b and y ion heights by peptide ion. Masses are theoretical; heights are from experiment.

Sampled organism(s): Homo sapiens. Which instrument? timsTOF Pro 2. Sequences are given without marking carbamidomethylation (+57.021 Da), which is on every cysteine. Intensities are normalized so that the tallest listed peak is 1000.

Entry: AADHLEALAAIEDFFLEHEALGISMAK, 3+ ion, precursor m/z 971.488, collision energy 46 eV
395.167:364 <b4>
436.222:659 <y4>
593.300:849 <y11²⁺>
606.328:1000 <y6>
637.294:348 <b6>
649.842:856 <y12²⁺>
660.825:576 <b13²⁺>
708.331:394 <b7>
734.359:849 <b14²⁺>
796.911:561 <y14²⁺>
821.415:500 <b8>
864.436:689 <b16²⁺>
919.492:379 <y9>
963.489:136 <b10>
997.486:674 <b18²⁺>
1046.525:83 <y19²⁺>
1056.551:576 <y10>
1062.008:568 <b19²⁺>
1076.573:242 <b11>
1097.526:697 <b20²⁺>
1185.593:864 <y11>
1239.121:674 <b23²⁺>
1259.649:614 <y23²⁺>
1282.637:667 <b24²⁺>

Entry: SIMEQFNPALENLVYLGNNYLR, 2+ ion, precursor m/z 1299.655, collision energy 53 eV
332.164:889 <b3>
461.206:849 <b4>
589.265:879 <b5>
736.333:515 <b6>
736.374:818 <y6>
849.458:596 <y7>
850.376:798 <b7>
1012.521:505 <y8>
1018.466:1000 <b9>
1224.674:434 <y10>
1260.593:748 <b11>
1338.716:202 <y11>
1467.759:565 <y12>
1487.720:748 <b13>

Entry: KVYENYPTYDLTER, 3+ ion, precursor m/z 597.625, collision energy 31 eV
518.293:432 <y4>
634.320:955 <b5>
796.384:886 <y6>
797.383:727 <b6>
897.431:1000 <y7>
994.484:682 <y8>
1400.633:102 <y11>

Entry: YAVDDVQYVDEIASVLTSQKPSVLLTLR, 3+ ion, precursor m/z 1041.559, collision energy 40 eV
334.176:756 <b3>
449.203:614 <b4>
564.230:307 <b5>
663.298:614 <b6>
671.906:685 <y12²⁺>
728.448:441 <y13²⁺>
791.357:496 <b7>
954.420:960 <b8>
1026.667:425 <y9>
1053.489:331 <b9>
1085.128:701 <y20²⁺>
1166.660:1000 <y21²⁺>
1168.516:79 <b10>
1230.689:339 <y22²⁺>
1337.737:905 <y24²⁺>
1444.784:315 <y26²⁺>
1641.990:197 <y15>

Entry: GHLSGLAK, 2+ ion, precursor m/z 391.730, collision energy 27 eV
308.172:1000 <b3>
395.204:281 <b4>
452.225:142 <b5>
475.287:194 <y5>
565.309:383 <b6>
588.372:322 <y6>
636.346:26 <b7>